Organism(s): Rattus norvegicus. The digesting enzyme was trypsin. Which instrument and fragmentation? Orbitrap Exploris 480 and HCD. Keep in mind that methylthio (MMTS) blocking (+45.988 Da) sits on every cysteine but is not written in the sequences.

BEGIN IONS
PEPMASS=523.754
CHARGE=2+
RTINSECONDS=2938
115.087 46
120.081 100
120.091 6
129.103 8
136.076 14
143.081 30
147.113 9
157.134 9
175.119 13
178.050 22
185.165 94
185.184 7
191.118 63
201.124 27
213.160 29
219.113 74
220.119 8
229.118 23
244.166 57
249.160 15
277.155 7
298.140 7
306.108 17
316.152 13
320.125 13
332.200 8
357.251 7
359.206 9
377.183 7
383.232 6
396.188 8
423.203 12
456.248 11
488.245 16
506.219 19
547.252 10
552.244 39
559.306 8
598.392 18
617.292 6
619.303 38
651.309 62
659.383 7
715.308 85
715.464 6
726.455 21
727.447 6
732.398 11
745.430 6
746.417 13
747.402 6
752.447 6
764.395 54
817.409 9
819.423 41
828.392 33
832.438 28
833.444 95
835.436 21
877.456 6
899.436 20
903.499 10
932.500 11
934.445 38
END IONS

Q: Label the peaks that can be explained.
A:
ion	m/z
imm(F)	120.081
imm(Y)	136.076
y1	175.119
a2	191.118
b2	219.113
b3	332.200
y3-CH4SO	359.206
y3	423.203
y4-CH4SO	488.245
y4	552.244
y5-CH4SO	651.309
y5	715.308
y6-CH4SO	764.395
y6	828.392
y7-CH4SO	835.436
y7	899.436

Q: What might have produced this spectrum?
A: FAIYETM(+15.99)R [0.99]
Apparently also in the isolation window: IDSLLESDR, 2+, precursor 524.27. Ions: b2 229.118, b3 316.152, y4 506.219, y5 619.303, y7 819.423, y8 934.445